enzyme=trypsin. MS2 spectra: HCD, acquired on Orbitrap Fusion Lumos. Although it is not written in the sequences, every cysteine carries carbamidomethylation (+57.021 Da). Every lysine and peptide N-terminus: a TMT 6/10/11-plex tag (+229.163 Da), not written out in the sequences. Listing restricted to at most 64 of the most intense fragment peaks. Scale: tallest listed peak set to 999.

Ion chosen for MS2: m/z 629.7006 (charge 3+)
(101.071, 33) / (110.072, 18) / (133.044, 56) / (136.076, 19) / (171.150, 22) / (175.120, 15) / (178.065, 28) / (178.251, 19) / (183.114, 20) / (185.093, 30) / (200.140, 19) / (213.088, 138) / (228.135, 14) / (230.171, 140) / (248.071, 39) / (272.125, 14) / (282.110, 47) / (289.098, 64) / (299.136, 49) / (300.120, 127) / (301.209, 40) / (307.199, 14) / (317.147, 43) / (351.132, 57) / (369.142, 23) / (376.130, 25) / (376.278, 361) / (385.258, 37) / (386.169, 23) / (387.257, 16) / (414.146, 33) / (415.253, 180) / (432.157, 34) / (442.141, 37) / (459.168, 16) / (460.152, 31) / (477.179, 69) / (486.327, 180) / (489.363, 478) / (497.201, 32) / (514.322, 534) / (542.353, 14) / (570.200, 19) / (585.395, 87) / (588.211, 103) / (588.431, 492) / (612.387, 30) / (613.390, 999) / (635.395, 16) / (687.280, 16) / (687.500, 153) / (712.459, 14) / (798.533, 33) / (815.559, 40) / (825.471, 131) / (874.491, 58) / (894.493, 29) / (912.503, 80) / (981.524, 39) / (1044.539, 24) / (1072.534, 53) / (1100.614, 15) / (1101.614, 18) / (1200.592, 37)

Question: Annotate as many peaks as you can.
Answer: immonium Q 101.071 | immonium C(cam) 133.044 | internal PD-CO 185.093 | internal QV-CO 200.140 | internal PD 213.088 | internal QV 228.135 | intact tag 230.171 | internal SC 248.071 | internal PDS-H2O 282.110 | internal CQ 289.098 | internal PDS 300.120 | b1 301.209 | internal SCQ 376.130 | y1 376.278 | a2 387.257 | b2 415.253 | internal PDSC 460.152 | a3 486.327 | y2 489.363 | b3 514.322 | a4 585.395 | internal PDSCQ 588.211 | y3 588.431 | b4 613.390 | internal PDSCQV 687.280 | y4 687.500 | y5-NH3 798.533 | y5 815.559 | b6 825.471 | b7-H2O 894.493 | b7 912.503 | a8 1044.539 | b8 1072.534 | b9 1200.592

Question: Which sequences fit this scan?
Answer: ANVVPDSCQVVLK (0.99)

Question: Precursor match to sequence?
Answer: Expected m/z 629.6973; deviation +5.2 ppm.

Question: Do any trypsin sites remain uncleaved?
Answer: No, none.

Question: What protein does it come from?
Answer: Dipeptidase (Dhaf_2770, B8FX75), residues 212 to 224.

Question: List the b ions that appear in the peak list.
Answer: b1, b2, b3, b4, b6, b7, b8 and b9.